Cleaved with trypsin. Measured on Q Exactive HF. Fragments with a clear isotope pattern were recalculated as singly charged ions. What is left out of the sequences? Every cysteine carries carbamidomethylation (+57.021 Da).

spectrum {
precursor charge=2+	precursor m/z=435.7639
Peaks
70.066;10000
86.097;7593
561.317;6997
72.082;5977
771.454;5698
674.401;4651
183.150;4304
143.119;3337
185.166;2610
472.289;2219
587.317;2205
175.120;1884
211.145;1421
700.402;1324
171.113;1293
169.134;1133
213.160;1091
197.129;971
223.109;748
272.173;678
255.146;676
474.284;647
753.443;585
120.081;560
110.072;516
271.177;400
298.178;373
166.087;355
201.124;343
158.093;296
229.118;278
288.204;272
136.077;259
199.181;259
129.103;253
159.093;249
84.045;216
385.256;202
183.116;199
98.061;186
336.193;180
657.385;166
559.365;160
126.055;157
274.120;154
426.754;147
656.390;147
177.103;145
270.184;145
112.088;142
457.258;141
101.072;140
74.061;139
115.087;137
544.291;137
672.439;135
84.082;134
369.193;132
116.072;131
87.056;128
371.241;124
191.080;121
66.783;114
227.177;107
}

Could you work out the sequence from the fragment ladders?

The precursor's neutral mass is 869.513 Da, given m/z 435.7639 and charge 2+.

The y ions, taken from the C-terminus, build up from water plus a proton (19.018):
y1 175.120: +156.102 = R
y2 288.204: +113.084 = L/I
y3 474.284: +186.080 = W
y4 561.317: +87.033 = S
y5 674.401: +113.084 = L/I
y6 771.454: +97.053 = P
Beyond the last y ion, up to the whole peptide (MH+): 99.07 = V

The matching sequence is VPLSWLR, which has a calculated mass of 869.512 Da. The ladders do not distinguish L from I.

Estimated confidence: 99%
Peak assignments: 70.066: imm. P | 72.082: imm. V | 86.097: imm. L/I | 112.088: imm. R-NH3 | 158.093: y1-NH3+ | 159.093: imm. W | 169.134: a2+ | 175.120: y1+ | 183.150: int. PL-CO | 197.129: b2+ | 201.124: int. LS | 211.145: int. PL | 271.177: y2-NH3+ | 274.120: int. SW | 288.204: y2+ | 298.178: int. PLS | 457.258: y3-NH3+ | 474.284: y3+ | 544.291: y4-NH3+ | 561.317: y4+ | 656.390: y5-H2O+ | 674.401: y5+ | 753.443: y6-H2O+ | 771.454: y6+